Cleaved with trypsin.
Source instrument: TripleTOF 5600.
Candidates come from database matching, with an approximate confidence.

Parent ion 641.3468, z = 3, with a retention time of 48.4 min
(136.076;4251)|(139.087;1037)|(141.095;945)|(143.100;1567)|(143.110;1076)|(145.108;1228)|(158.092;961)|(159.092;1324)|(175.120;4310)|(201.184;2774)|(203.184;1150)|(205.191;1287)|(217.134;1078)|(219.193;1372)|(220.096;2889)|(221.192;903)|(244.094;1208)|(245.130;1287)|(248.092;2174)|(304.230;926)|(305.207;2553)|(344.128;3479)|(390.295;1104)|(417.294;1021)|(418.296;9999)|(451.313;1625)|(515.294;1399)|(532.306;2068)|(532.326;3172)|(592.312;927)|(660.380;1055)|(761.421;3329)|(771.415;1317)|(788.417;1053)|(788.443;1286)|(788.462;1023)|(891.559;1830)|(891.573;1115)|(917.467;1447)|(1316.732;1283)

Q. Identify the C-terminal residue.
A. Arginine (R)

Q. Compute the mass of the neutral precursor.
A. 1921.019 Da, obtained as 3 × (m/z − 1.00728).

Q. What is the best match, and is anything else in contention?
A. (itraq8)-IPMDIMEQQPFLR
Certainty: 90%

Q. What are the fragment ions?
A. b1 418.296; y1 175.120; internal-PMD 344.128; b4 761.421; y4 532.326; y4-NH3 515.294; y6-NH3 771.415; y6 788.443; y5 660.380; y1-NH3 158.092

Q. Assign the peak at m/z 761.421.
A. m/z 761.421 represents b4, namely the first 4 residues (IPMD), charge 1+.

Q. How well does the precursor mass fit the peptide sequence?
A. With a calculated m/z of 641.3442, the error comes to +4.0 ppm.

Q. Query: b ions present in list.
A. b1 and b4.

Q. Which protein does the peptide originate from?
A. Anion exchange protein (SLC4A4, A0ABI7XV37), residues 1116 to 1128.